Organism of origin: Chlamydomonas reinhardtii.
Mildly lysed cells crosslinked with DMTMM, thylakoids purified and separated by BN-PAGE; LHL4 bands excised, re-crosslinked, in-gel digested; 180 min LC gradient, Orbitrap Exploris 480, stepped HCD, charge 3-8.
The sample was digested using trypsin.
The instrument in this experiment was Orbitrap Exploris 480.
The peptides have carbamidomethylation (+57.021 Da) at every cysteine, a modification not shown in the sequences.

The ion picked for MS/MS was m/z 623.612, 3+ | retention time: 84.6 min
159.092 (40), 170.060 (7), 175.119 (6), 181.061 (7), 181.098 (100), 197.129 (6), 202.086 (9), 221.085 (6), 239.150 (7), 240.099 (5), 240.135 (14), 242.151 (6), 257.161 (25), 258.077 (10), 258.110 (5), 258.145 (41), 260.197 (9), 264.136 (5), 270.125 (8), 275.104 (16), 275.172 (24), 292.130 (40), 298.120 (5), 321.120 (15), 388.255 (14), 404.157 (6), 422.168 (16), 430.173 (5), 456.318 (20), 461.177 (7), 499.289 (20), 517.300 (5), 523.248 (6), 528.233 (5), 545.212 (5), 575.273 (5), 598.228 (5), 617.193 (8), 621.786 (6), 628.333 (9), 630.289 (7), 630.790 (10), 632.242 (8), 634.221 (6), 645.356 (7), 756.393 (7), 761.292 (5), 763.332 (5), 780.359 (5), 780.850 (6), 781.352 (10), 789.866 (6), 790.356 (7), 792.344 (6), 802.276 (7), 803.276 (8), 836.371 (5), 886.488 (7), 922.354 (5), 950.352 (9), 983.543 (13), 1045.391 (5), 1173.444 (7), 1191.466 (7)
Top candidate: YQWDQGFFQQEIQK with an aluminium ion in place of three protons (+23.958 Da) (unlocalised) - high
Protein: Photosystem II CP47 reaction center protein (psbB, P37255)
Labelled peaks:
159.092 40 W immonium
170.060 7 none
175.119 6 none
181.061 7 none
181.098 100 none
197.129 6 none
202.086 9 none
221.085 6 none
239.150 7 none
240.099 5 none
240.135 14 none
242.151 6 none
257.161 25 y2-H2O+
258.077 10 none
258.110 5 none
258.145 41 y2-NH3+
260.197 9 none
264.136 5 a2+
270.125 8 none
275.104 16 b2-NH3+
275.172 24 y2+
292.130 40 b2+
298.120 5 none
321.120 15 none
388.255 14 y3+
404.157 6 none
422.168 16 none
430.173 5 none
456.318 20 none
461.177 7 b3-NH3+
499.289 20 y4-H2O+
517.300 5 y4+
523.248 6 none
528.233 5 none
545.212 5 none
575.273 5 none
598.228 5 none
617.193 8 b4+
621.786 6 none
628.333 9 y5-NH3+
630.289 7 none
630.790 10 none
632.242 8 none
634.221 6 none
645.356 7 y5+
756.393 7 y6-NH3+
761.292 5 none
763.332 5 none
780.359 5 none
780.850 6 none
781.352 10 none
789.866 6 none
790.356 7 none
792.344 6 none
802.276 7 b6+
803.276 8 none
836.371 5 none
886.488 7 none
922.354 5 none
950.352 9 none
983.543 13 none
1045.391 5 none
1173.444 7 none
1191.466 7 none